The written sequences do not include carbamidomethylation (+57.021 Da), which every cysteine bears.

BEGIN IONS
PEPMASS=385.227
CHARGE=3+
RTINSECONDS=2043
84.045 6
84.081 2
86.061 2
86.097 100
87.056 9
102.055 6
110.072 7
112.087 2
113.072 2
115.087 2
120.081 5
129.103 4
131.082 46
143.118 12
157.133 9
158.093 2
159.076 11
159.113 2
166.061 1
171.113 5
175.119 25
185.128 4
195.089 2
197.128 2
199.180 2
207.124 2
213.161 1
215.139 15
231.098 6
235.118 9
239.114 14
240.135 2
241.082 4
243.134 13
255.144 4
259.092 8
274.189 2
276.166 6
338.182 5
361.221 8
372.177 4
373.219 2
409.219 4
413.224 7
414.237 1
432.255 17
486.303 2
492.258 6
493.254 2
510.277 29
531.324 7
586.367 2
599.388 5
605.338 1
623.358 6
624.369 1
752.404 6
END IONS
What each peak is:
mz,ion
175.12,y1 +R
274.19,y2 +V
361.22,y3 +S
432.26,y4 +A
531.32,y5 +V
239.11,b2 +TH
338.18,b3 +V
409.22,b4 +A
623.36,b6 +TI
158.09,y1-NH3
492.26,b5-H2O
605.34,b6-H2O
131.08,internal AS-CO
143.12,internal VA-CO
159.08,internal AS
171.11,internal VA
197.13,internal TI-H2O
213.16,internal IV
215.14,internal TI
86.10,Imm-L/I
110.07,Imm-H
112.09,Imm-R-NH3
Sequences that fit:
1. THVATIVASVR [secure]
Formula: C50H88N16O15; Bond coverage: 8 of 10; Neutral mass: 1152.659 Da

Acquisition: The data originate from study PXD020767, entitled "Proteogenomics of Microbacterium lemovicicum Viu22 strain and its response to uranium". Sample from Microbacterium sp. LEw-1055. Sample details: strain: Viu22. Digestion: trypsin. Mass spectrometer used: Q Exactive HF.